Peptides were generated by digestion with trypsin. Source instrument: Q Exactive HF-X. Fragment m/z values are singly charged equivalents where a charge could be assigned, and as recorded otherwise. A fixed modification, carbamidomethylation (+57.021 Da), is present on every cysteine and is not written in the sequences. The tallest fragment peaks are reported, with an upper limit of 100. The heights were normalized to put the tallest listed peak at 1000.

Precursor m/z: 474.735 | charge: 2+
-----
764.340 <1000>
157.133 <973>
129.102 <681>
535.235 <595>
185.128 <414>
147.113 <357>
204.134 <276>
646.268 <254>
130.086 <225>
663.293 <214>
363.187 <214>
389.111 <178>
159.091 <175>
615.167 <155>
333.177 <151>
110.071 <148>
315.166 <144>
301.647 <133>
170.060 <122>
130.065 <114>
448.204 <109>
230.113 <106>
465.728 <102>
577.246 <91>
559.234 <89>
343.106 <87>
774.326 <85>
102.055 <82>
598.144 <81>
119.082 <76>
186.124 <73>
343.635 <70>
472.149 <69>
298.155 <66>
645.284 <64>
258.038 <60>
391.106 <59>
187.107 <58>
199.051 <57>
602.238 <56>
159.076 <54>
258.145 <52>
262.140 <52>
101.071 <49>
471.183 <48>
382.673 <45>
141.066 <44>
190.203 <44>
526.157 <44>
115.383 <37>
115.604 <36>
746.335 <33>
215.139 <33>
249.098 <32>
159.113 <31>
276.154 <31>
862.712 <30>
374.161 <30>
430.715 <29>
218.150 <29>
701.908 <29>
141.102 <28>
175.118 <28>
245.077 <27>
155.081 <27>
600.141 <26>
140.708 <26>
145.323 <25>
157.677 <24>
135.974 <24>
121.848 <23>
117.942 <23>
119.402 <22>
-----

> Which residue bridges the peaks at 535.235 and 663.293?
Here the gap is 128.058, a match for glutamine (Q) with its residue mass of 128.059.

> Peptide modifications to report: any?
No.

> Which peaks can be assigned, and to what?
147.113: y_1+ +K; 276.154: y_2+ +E; 363.187: y_3+ +S; 535.235: y_5+ +GD; 663.293: y_6+ +Q; 764.340: y_7+ +T; 382.673: y_7++; 185.128: b_2+ +AL; 129.102: y_1-H2O+; 130.086: y_1-NH3+; 258.145: y_2-H2O+; 645.284: y_6-H2O+; 646.268: y_6-NH3+; 746.335: y_7-H2O+; 374.161: y_7-NH3++; 157.133: a_2+; 465.728: parent-H2O++; 215.139: internal LT; 230.113: internal TQ; 101.071: immonium Q; 102.055: immonium E

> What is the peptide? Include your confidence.
ALTQGDSEK, probability 99%

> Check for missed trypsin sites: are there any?
No missed sites.